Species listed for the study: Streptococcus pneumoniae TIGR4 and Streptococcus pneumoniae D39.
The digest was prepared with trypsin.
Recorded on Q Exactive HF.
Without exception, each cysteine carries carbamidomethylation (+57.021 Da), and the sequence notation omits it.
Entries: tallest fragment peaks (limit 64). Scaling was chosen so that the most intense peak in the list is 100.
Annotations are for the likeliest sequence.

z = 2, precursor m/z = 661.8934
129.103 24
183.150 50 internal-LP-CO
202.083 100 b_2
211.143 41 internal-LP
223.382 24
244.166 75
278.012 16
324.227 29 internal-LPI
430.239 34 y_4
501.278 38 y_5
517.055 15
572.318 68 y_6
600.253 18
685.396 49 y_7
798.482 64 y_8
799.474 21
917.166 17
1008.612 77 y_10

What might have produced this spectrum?
SNLPILLAAPTGR
Match confidence: very high, 99%